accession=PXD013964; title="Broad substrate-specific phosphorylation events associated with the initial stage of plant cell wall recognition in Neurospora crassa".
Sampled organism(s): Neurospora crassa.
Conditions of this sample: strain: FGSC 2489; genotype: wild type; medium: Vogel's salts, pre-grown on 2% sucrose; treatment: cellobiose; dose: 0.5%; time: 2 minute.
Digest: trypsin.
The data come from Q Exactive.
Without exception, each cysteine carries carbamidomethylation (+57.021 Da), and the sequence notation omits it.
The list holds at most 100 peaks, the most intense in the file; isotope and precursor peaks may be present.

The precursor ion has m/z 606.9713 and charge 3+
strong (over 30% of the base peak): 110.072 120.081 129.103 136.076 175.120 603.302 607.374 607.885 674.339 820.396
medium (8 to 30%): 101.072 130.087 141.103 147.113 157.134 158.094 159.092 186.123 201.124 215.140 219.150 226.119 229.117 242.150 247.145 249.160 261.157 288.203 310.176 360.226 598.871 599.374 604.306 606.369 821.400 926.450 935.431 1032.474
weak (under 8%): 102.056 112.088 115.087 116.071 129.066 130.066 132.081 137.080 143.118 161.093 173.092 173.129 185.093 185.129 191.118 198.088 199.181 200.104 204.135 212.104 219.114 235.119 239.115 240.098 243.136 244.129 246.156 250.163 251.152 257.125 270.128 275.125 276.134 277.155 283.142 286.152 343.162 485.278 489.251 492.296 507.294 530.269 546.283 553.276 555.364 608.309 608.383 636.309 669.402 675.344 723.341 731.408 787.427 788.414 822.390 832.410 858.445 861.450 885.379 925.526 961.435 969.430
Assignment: KFAQENGGEALAGGWQR (90%)
Modified residues: none
Chemical formula: C79H119N25O25
Calculated mass: 1817.8809 Da
Mass error: +6.1 ppm
Share of listed intensity explained: 22%
Cleavages seen: 8 of 16
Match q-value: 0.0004
Protein match: NADH-ubiquinone oxidoreductase 51 kDa subunit, mitochondrial (nuo-51, P24917)
Species: Neurospora crassa
Precursor neutral mass: 1817.892 Da
Marked peaks: Imm-F at 120.081, y1 at 175.120, y5 at 603.302, y6 at 674.339, Imm-Q at 101.072, Imm-W at 159.092, internal LAG at 242.150, b10 at 1032.474, y5 iso1 at 604.306, y1-NH3 at 158.094, y6 iso1 at 675.344, Imm-E at 102.056, b9 at 961.435, y7 at 787.427, y4 at 546.283, Imm-R-NH3 at 112.088, y2-NH3 at 286.152, y8 at 858.445, y3 at 489.251, b8 at 832.410